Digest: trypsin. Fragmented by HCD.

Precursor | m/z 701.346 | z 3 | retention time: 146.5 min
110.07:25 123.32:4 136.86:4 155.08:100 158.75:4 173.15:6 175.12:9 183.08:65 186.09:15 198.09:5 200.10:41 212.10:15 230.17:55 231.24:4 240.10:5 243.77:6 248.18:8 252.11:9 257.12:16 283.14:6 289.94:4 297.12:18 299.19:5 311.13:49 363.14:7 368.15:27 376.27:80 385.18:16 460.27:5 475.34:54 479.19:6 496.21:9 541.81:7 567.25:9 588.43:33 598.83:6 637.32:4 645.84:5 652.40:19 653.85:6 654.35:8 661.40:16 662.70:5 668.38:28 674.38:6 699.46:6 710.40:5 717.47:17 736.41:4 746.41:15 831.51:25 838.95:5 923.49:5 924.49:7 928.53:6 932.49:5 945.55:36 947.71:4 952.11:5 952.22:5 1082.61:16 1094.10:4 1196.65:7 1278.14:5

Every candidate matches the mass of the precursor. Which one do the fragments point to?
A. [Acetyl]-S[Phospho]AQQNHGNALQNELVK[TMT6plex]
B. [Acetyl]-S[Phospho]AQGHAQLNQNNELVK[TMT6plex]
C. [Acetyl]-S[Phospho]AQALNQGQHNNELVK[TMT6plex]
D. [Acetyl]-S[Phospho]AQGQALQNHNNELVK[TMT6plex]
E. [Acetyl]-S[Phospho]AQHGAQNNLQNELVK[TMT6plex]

D fits best. Matched b and y ions per candidate: 5 for A, 6 for B, 8 for C, 10 for D and 5 for E.

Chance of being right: 0.99
Annotated peaks: 376.27 = y1; 475.34 = y2; 588.43 = y3; 717.47 = y4; 831.51 = y5; 945.55 = y6; 1082.61 = y7; 541.81 = y7++; 1196.65 = y8; 598.83 = y8++; 699.46 = y4-H2O; 928.53 = y6-NH3; 653.85 = y9-H2O++; 654.35 = y9-NH3++; 710.40 = y10-H2O++; 746.41 = y11-NH3++; 838.95 = y13-NH3++; 183.08 = b2-H3PO4; 311.13 = b3-H3PO4; 368.15 = b4-H3PO4; 496.21 = b5-H3PO4; 567.25 = b6-H3PO4; 186.09 = QG internal; 200.10 = AQ internal; 252.11 = NH internal; 257.12 = AQG internal; 385.18 = AQGQ internal; 110.07 = imm(H); 230.17 = tag ion